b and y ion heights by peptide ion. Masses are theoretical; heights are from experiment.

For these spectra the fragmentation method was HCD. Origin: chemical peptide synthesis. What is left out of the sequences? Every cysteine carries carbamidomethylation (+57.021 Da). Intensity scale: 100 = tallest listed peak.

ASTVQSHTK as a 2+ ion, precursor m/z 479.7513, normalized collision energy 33
147.11 25 y1
159.08 21 b2
248.16 26 y2
260.12 5 b3
300.66 3 y5²⁺
350.19 14 y6²⁺
359.19 2 b4
385.22 29 y3
400.72 15 y7²⁺
444.23 15 y8²⁺
472.25 55 y4
600.31 100 y5
699.38 72 y6
800.43 45 y7
887.46 15 y8

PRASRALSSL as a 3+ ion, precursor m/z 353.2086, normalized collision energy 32
132.10 100 y1
219.13 19 y2
254.16 22 b2
284.67 80 b5²⁺
320.19 47 b6²⁺
325.20 2 b3
376.73 46 b7²⁺
402.73 13 y8²⁺
412.23 13 b4
420.25 75 b8²⁺
463.76 45 b9²⁺
639.37 3 b6
752.45 3 b7
804.46 4 y8
839.48 7 b8

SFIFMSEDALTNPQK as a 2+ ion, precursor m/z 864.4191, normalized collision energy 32
147.11 8 y1
235.11 100 b2
275.17 5 y2
348.19 69 b3
372.22 72 y3
486.27 31 y4
495.26 14 b4
587.31 30 y5
626.30 6 b5
700.40 14 y6
771.44 16 y7
886.46 23 y8
1015.51 24 y9
1028.44 3 b9
1102.54 79 y10
1233.58 44 y11
1380.65 41 y12
1493.73 4 y13

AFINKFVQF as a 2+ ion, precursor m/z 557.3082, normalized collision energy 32
166.09 78 y1
219.11 100 b2
294.14 25 y2
332.20 11 b3
393.21 4 y3
446.24 10 b4
448.26 1 y7²⁺
540.28 5 y4
574.33 17 b5
668.38 25 y5
721.40 52 b6
782.42 57 y6
820.47 41 b7
895.50 49 y7
948.53 9 b8
1042.57 1 y8

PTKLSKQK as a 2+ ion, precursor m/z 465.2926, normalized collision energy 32
147.11 88 y1
199.11 41 b2
275.17 18 y2
327.20 23 b3
366.24 16 y6²⁺
403.27 17 y3
416.77 34 y7²⁺
440.29 21 b4
490.30 43 y4
603.38 80 y5
655.41 13 b6
731.48 100 y6
832.53 91 y7